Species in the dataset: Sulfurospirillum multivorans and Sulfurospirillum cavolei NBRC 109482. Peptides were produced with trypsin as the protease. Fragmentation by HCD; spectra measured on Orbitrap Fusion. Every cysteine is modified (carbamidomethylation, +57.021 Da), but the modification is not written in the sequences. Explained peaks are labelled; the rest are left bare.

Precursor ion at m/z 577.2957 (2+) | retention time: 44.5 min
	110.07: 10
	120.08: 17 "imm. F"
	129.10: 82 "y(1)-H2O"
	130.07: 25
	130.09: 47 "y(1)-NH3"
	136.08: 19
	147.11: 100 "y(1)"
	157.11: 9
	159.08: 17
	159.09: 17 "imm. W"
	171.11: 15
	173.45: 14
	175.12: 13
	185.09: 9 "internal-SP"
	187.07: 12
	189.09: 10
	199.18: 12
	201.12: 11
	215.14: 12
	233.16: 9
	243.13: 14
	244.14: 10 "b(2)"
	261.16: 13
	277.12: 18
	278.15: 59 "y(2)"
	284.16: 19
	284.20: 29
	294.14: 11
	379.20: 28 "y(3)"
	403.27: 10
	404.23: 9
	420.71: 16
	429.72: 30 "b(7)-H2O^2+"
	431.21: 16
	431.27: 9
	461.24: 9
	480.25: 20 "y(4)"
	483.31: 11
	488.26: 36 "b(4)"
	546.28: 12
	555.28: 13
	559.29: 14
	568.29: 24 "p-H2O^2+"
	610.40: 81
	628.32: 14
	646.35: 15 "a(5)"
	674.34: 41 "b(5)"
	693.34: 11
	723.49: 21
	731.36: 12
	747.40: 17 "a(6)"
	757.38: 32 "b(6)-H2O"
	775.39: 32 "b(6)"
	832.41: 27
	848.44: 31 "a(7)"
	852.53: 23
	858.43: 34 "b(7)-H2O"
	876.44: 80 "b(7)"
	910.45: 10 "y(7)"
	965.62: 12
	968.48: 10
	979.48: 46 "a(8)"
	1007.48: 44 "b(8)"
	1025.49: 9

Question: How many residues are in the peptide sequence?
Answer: Residues: 9.

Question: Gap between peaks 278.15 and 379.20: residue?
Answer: The distance between the peaks is 101.05, which fits the residue mass of threonine (T), 101.05.

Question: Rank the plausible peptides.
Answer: RSPFWTTMK
Estimated probability: 99%